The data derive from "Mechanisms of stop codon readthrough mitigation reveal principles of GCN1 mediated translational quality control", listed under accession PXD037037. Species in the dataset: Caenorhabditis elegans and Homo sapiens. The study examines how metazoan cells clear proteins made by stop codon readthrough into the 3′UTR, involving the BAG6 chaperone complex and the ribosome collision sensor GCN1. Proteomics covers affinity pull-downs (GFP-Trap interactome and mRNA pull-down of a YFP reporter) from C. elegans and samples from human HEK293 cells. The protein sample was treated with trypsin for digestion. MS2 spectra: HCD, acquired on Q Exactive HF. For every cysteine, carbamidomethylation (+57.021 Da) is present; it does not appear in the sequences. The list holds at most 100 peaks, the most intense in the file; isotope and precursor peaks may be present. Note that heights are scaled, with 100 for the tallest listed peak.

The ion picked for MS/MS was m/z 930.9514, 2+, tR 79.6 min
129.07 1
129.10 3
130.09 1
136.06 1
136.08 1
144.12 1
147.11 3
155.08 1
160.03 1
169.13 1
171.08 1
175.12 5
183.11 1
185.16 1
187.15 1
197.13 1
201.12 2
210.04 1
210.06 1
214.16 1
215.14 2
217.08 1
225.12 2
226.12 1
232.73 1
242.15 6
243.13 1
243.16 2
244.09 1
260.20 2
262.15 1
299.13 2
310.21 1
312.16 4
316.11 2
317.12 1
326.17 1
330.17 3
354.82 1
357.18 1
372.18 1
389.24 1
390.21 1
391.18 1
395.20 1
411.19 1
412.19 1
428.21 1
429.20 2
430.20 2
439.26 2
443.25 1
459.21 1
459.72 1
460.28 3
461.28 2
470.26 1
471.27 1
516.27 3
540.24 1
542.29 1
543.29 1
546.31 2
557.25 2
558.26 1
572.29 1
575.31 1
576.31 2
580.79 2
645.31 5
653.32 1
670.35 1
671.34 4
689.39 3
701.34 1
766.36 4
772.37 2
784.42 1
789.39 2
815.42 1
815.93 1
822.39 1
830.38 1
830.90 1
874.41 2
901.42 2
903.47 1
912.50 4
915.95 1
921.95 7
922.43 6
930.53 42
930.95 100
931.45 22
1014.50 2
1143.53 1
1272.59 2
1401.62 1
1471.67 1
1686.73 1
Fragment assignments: y1 = 175.12, b2-H2O = 183.11, b2 = 201.12, internal SE = 217.08, internal EN = 244.09, y2 = 262.15, b3-H2O = 312.16, b3 = 330.17, internal LEN = 357.18, internal ELE = 372.18, y3 = 390.21, b4 = 443.25, internal SELE = 459.21, y7++ = 459.72, y8++ = 516.27, y4 = 546.31, b5 = 572.29, y9++ = 580.79, y10++ = 645.31, b6 = 701.34, y12++ = 766.36, y6-NH3 = 772.37, y6 = 789.39, y13-NH3++ = 822.39, b7 = 830.38, y13++ = 830.90, y14++ = 874.41, y7-NH3 = 901.42, prec-H2O++ = 921.95, prec-NH3++ = 922.43, prec++ = 930.95, prec++ M+1 = 931.45, y8-NH3 = 1014.50, y9-NH3 = 1143.53, y10-NH3 = 1272.59, y11-NH3 = 1401.62, b12 = 1471.67
Peptide matches:
#1 ISELEEELENERQSR (prob. 99%)
Modified residues: none
Formula: C75H125N23O32
Monoisotopic mass: 1859.8861 Da
Mass error: +1.2 ppm
Matched intensity: 59%
Protein match: Myosin-4 (unc-54, P02566)
Protein positions: 1124-1138
Species: Caenorhabditis elegans
Precursor neutral mass: 1859.888 Da